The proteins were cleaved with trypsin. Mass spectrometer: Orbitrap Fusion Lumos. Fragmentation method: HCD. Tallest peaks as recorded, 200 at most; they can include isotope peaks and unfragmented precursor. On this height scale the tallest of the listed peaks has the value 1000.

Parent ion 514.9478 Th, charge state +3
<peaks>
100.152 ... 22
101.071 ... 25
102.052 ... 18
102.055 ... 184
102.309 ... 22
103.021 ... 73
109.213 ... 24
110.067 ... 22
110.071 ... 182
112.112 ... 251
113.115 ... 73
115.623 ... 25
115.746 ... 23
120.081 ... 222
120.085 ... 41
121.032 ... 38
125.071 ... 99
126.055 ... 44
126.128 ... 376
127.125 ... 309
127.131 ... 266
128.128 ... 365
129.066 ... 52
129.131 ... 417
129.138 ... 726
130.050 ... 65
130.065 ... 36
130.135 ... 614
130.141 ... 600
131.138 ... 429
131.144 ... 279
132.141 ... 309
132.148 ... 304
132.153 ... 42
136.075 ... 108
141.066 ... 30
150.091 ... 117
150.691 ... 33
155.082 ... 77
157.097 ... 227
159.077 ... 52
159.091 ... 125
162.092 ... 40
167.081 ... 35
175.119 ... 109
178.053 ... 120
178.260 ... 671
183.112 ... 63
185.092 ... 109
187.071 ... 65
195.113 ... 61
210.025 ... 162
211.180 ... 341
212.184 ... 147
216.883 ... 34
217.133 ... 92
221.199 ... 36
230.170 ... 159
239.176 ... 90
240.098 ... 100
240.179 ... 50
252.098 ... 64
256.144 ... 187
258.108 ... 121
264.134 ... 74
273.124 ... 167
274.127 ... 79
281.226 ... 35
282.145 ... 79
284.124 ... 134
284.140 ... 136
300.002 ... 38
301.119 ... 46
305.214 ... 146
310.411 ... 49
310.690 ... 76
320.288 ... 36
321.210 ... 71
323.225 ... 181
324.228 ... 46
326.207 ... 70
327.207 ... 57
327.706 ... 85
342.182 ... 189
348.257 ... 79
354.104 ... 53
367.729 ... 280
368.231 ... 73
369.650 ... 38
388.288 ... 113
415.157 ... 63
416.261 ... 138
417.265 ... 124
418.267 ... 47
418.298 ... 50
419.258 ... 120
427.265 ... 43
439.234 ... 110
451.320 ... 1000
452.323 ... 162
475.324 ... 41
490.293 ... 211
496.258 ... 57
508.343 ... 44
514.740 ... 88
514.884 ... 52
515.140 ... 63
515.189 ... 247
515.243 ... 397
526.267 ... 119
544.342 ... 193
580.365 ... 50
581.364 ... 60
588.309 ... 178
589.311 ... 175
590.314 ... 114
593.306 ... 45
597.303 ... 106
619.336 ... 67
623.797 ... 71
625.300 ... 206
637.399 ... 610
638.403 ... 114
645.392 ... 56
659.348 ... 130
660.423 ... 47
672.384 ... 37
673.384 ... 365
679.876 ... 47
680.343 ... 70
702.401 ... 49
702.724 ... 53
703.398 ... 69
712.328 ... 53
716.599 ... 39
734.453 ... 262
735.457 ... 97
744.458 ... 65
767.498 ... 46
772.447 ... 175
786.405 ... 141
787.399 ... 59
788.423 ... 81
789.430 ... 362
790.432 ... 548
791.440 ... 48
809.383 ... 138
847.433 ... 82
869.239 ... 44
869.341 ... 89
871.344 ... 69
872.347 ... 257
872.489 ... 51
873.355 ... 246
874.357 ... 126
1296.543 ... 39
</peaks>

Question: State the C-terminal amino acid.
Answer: K (lysine).

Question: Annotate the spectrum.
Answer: 451.320 = y1, 637.399 = y2, 734.453 = y3, 367.729 = y3^2, 679.876 = y9^2, 185.092 = b2, 282.145 = b3, 526.267 = b5, 680.343 = b7, 809.383 = b8, 310.690 = y2-NH3^2, 167.081 = b2-H2O, 264.134 = b3-H2O, 157.097 = a2, 284.124 = int. PGE, 342.182 = int. PPF, 439.234 = int. PPPF, 496.258 = int. PPFPG, 593.306 = int. PPPFPG, 625.300 = int. PPFPGE, 102.055 = E immonium, 120.081 = F immonium, 159.091 = W immonium, 305.214 = tag ion, 126.128 = reporter, 127.125 = reporter, 127.131 = reporter, 128.128 = reporter, 129.131 = reporter, 129.138 = reporter, 130.135 = reporter, 130.141 = reporter, 131.138 = reporter, 131.144 = reporter, 132.141 = reporter, 132.148 = reporter, 132.153 = reporter, 368.231 = y3^2 iso1, 452.323 = y1 iso1, 638.403 = y2 iso1, 735.457 = y3 iso1

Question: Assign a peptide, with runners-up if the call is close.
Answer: SPPPFPGEPWK(+304.21) (99%)

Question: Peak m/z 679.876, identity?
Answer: m/z 679.876: y9^2, the last 9 residues (PPFPGEPWK), charge 2+.

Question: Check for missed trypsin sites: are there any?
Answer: Missed cleavages: none.